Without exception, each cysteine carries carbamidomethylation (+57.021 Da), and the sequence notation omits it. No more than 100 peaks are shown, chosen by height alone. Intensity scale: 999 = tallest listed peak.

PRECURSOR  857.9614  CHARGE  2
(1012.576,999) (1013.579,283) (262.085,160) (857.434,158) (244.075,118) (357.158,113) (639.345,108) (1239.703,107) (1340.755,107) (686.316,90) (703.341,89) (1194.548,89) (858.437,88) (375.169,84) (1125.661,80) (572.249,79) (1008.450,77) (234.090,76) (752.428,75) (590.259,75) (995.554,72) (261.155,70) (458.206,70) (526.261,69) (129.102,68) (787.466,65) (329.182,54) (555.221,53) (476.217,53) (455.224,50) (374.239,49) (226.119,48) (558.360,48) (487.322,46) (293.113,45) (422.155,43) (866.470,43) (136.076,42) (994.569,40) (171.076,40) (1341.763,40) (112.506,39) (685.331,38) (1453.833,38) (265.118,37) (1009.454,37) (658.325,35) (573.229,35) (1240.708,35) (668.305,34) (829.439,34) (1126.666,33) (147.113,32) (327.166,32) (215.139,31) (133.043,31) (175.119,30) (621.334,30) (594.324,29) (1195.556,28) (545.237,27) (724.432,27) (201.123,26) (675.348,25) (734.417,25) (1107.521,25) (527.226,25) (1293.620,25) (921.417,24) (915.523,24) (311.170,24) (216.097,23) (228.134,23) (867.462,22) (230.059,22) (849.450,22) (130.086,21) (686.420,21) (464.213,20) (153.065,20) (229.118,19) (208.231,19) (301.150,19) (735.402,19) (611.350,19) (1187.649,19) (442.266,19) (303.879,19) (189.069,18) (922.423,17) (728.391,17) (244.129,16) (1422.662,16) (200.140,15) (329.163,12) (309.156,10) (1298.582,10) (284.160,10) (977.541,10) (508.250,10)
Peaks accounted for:
* 147.113 = y1
* 261.155 = y2
* 374.239 = y3
* 487.322 = y4
* 558.360 = y5
* 686.420 = y6
* 787.466 = y7
* 915.523 = y8
* 1012.576 = y9
* 1125.661 = y10
* 1239.703 = y11
* 1340.755 = y12
* 1453.833 = y13
* 262.085 = b2
* 375.169 = b3
* 476.217 = b4
* 590.259 = b5
* 703.341 = b6
* 129.102 = y1-18
* 130.086 = y1-17
* 244.129 = y2-17
* 994.569 = y9-18
* 995.554 = y9-17
* 611.350 = y11-18^2
* 244.075 = b2-18
* 357.158 = b3-18
* 458.206 = b4-18
* 572.249 = b5-18
* 573.229 = b5-17
* 685.331 = b6-18
* 686.316 = b6-17
* 133.043 = a1
* 234.090 = a2
* 675.348 = a6
* 849.450 = p-17^2
* 200.140 = int(NI-28)
* 215.139 = int(TL)
* 216.097 = int(TN)
* 226.119 = int(PQ)
* 228.134 = int(NI)
* 301.150 = int(TQA)
* 309.156 = int(PQT-18)
* 311.170 = int(LTN-18)
* 327.166 = int(PQT)
* 329.182 = int(LTN)
* 442.266 = int(LTNI)
* 455.224 = int(PQTQ)
* 526.261 = int(PQTQA)
* 639.345 = int(PQTQAL)
* 1013.579 = y9 iso1
* 1126.666 = y10 iso1
* 1240.708 = y11 iso1
* 1341.763 = y12 iso1
Ranked matches: {"CTLTNIPQTQALLNK": "very high"}
Modified residues: only the fixed ones | Error: -0.1 ppm | Share of listed intensity explained: 72% | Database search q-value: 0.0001 | Protein: Protein transport protein Sec24B (SEC24B, O95487) | Location: 562-576 | Measured neutral mass: 1713.908 Da | Residues whose order the peaks leave open: C1-T2

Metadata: Taxonomy: Homo sapiens. Recorded for this sample: material: right atrium biopsy; clinical group: mitral valve regurgitation; fraction: 2. The proteins had been digested by trypsin. How were the spectra acquired? On Q Exactive, using HCD.